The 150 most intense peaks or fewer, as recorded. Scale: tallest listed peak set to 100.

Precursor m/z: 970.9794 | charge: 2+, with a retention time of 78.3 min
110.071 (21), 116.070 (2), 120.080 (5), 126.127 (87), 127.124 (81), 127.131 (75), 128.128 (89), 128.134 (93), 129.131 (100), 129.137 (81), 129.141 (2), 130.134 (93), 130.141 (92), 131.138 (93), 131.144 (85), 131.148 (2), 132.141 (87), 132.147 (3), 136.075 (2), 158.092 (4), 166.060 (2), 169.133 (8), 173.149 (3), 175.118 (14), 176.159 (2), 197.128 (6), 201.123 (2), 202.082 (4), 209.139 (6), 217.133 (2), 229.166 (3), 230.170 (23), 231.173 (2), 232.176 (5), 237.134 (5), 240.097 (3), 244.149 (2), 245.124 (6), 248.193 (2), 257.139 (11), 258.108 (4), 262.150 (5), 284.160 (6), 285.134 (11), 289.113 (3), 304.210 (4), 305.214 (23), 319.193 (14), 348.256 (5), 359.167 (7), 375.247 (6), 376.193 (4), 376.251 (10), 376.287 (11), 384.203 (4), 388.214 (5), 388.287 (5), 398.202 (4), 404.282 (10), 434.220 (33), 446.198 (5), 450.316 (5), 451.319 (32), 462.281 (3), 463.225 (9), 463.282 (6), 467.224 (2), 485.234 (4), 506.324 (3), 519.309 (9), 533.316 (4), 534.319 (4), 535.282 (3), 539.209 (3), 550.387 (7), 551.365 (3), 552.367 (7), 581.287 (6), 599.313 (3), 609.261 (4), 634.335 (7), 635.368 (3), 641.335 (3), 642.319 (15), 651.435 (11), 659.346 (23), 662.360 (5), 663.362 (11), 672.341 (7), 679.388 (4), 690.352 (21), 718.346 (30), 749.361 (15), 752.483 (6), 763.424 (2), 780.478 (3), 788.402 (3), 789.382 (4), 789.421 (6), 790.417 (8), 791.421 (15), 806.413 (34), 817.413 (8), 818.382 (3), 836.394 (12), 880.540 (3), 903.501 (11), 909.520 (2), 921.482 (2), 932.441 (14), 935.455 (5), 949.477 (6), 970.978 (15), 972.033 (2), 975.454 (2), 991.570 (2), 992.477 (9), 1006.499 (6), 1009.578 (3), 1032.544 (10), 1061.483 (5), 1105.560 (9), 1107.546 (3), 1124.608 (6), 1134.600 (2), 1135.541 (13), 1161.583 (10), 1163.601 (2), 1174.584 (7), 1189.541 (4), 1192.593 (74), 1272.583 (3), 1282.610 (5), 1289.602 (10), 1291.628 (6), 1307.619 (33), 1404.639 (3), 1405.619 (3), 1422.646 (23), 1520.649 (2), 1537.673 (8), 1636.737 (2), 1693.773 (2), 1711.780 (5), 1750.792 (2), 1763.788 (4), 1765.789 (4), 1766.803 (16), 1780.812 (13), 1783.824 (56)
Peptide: [TMTpro]-VDDDSLGEFPVSNSR (confidence 99%)
Modifications: a TMTpro tag on the N-terminus; Precursor error: -0.3 ppm; Explained intensity: 72%; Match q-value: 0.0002; Observed mass: 1939.944 Da
Fragment matches: 120.080 is imm F, 126.127 is reporter ion, 127.124 is reporter ion, 127.131 is reporter ion, 128.128 is reporter ion, 128.134 is reporter ion, 129.131 is reporter ion, 129.137 is reporter ion, 129.141 is reporter ion, 130.134 is reporter ion, 130.141 is reporter ion, 131.138 is reporter ion, 131.144 is reporter ion, 131.148 is reporter ion, 132.141 is reporter ion, 132.147 is reporter ion, 158.092 is y1-NH3, 169.133 is int(PV-CO), 175.118 is y1, 197.128 is int(PV), 201.123 is int(SL), 202.082 is int(SN), 245.124 is y2-NH3, 262.150 is y2, 284.160 is int(PVS), 289.113 is int(SNS), 305.214 is intact tag, 359.167 is y3-NH3, 376.193 is y3, 376.287 is a1, 398.202 is int(PVSN), 404.282 is b1, 446.198 is y4-NH3, 463.225 is y4, 485.234 is int(PVSNS), 519.309 is b2, 634.335 is b3, 641.335 is y6-H2O, 642.319 is y6-NH3, 659.346 is y6, 749.361 is b4, 788.402 is y7-H2O, 789.382 is y7-NH3, 806.413 is y7, 818.382 is b5-H2O, 836.394 is b5, 921.482 is a6, 935.455 is y8, 949.477 is b6, 970.978 is parent^2+, 975.454 is y9-NH3, 992.477 is y9, 1006.499 is b7, 1105.560 is y10, 1107.546 is a8, 1135.541 is b8, 1174.584 is y11-H2O, 1192.593 is y11, 1282.610 is b9, 1289.602 is y12-H2O, 1307.619 is y12, 1404.639 is y13-H2O, 1405.619 is y13-NH3, 1422.646 is y13, 1520.649 is y14-NH3, 1537.673 is y14

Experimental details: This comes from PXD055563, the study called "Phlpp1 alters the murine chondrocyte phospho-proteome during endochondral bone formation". The sample analysed here came from Mus musculus. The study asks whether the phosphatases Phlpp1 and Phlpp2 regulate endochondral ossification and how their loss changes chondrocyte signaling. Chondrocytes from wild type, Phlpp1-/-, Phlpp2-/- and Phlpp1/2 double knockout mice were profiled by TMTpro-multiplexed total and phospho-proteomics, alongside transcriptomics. Sample conditions: material: chondrocytes; extract: total protein (unenriched); fraction: 01. Digestion was done with trypsin. Note that the instrument was Orbitrap Fusion Lumos.